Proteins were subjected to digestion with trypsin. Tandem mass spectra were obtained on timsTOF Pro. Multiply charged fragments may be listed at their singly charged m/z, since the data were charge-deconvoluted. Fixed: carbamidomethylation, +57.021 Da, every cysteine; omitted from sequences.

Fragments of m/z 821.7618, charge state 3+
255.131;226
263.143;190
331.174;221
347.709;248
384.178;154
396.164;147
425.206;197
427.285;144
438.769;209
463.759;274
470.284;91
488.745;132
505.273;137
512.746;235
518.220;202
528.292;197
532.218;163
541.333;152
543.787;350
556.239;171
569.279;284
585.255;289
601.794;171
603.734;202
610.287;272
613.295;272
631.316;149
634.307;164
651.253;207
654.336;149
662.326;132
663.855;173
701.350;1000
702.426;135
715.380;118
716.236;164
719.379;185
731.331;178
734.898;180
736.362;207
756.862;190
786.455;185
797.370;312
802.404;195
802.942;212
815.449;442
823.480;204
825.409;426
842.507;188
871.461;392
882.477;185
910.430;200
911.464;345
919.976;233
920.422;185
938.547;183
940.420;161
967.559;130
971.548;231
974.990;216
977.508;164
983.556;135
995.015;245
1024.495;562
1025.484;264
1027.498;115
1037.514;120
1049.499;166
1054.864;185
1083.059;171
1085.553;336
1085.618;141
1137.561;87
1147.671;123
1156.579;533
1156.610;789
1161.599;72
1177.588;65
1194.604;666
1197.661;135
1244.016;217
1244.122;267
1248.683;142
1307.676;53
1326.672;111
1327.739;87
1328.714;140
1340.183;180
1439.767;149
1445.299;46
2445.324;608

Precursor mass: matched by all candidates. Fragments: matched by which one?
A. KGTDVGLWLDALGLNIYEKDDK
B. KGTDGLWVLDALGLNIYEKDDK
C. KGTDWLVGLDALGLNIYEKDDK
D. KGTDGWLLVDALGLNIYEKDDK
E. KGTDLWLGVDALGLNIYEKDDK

Choose E, KGTDLWLGVDALGLNIYEKDDK. Tally of matched b and y ions: 12 for A, 12 for B, 13 for C, 13 for D and 16 for E.

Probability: 99%
Fragment assignments: b4-H2O (384.18) | y8 2+ (512.75) | y9 2+ (569.28) | y5 (634.31) | y11 2+ (654.34) | b13 2+ (663.86) | b6 (701.35) | y6 (797.37) | y15 2+ (825.41) | b8 (871.46) | y7 (910.43) | y17 2+ (974.99) | y8 (1024.50) | b10 (1085.55) | y9 (1137.56) | b11 (1156.61) | y10-NH3 (1177.59) | y10 (1194.60) | y11 (1307.68) | b13 (1326.67) | b14 (1439.77)